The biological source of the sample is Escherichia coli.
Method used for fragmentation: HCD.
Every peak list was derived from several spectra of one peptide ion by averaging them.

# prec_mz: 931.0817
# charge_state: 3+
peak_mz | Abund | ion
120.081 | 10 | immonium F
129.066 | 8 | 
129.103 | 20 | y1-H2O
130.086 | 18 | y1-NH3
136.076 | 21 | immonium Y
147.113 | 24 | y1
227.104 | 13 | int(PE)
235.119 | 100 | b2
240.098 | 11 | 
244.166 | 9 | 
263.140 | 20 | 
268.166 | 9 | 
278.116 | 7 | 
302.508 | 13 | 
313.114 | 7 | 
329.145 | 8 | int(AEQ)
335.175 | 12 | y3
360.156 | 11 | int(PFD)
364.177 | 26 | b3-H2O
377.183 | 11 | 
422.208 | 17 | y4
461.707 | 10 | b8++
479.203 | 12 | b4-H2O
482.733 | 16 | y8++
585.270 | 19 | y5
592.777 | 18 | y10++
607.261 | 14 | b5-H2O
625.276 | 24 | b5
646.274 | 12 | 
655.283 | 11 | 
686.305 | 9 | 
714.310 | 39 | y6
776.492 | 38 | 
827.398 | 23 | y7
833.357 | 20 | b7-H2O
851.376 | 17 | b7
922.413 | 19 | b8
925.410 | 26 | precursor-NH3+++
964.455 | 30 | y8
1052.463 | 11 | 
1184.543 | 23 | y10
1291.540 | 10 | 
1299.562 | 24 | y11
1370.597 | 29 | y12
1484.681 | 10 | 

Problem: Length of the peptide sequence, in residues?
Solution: Length: 24 residues.

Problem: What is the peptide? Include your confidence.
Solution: HPFDQPEAEQELADGYHIEYSGMK
Confidence: very high, 99%

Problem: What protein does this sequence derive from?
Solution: NADH-quinone oxidoreductase subunit H (nuoH, P0AFD4), residues 210 to 233.

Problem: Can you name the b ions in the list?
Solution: b2, b5, b7 and b8.